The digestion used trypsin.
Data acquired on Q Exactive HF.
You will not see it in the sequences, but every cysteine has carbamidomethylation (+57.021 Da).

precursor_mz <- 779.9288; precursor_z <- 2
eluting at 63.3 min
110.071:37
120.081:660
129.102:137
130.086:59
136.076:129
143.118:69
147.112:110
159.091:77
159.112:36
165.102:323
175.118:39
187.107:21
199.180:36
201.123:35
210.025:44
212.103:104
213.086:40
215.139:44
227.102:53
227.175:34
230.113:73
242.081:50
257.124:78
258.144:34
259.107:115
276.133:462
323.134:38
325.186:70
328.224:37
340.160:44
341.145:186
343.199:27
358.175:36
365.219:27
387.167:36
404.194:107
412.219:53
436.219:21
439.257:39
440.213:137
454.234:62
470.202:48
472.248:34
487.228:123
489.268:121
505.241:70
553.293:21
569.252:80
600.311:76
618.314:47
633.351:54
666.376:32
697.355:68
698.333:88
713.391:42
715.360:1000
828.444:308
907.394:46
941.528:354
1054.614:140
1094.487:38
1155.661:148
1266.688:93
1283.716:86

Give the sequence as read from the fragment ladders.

The neutral mass calculated from the precursor m/z 779.9288 and charge 2+ is 1557.843 Da.

Starting from water plus a proton (19.018), the y series reads from the C-terminus:
y1 147.112: +128.094 = K
y? 489.268: +342.156 = an unread stretch
y? 715.360: +226.092 = a gap, perhaps E + P
y? 828.444: +113.084 = L/I
y? 1054.614: +226.170 = perhaps L/I + L/I
y? 1155.661: +101.047 = T
From the end of the y ladder to the whole peptide (MH+): 403.19 = an unread stretch

Start at 1.007 (a proton) and follow the b series from the N-terminus:
b2 276.133: +275.126 = a gap, perhaps F + Q, or K + M(+15.99)
b3 404.194: +128.061 = Q
b4 505.241: +101.047 = T
b5 618.314: +113.073 = L/I
b? 941.528: +323.214 = an unread stretch

Given the precursor mass, the b ion at 618.314 and the y ion at 828.444 break bonds that are 113.10 apart: L/I
Given the precursor mass, the b ion at 941.528 and the y ion at 715.360 break bonds that are 97.03 apart: P
Given the precursor mass, the b ion at 941.528 and the y ion at 489.268 break bonds that are 129.06 apart: E

From these steps alone: [gap 275.126]QTLLLPE[gap 342.156]K. Leu and Ile weigh the same, so both are written L.

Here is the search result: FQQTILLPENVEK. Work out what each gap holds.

275.126 = FQ (calculated 275.127)
342.156 = NVE (calculated 342.154)
Whole peptide: calculated 1557.840 Da, measured 1557.843.

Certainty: 0.99
Labelled peaks: 120.081 = imm(F), 129.102 = y1-18, 130.086 = y1-17, 147.112 = y1, 199.180 = int. IL-28, 212.103 = int. QT-18, 215.139 = int. TI, 227.102 = int. PE, 227.175 = int. IL, 230.113 = int. QT, 257.124 = int. QQ, 258.144 = y2-18, 259.107 = b2-17, 276.133 = b2, 323.134 = int. PEN-18, 325.186 = int. QTI-18, 328.224 = int. TIL, 341.145 = int. PEN, 343.199 = int. QTI, 387.167 = b3-17, 404.194 = b3, 440.213 = int. PENV, 472.248 = y4-17, 487.228 = b4-18, 489.268 = y4, 505.241 = b4, 569.252 = int. PENVE, 600.311 = b5-18, 618.314 = b5, 633.351 = y11-18^2+, 697.355 = y6-18, 698.333 = y6-17, 713.391 = b6-18, 715.360 = y6, 828.444 = y7, 941.528 = b8, 1054.614 = y9, 1155.661 = y10, 1266.688 = b11-17, 1283.716 = b11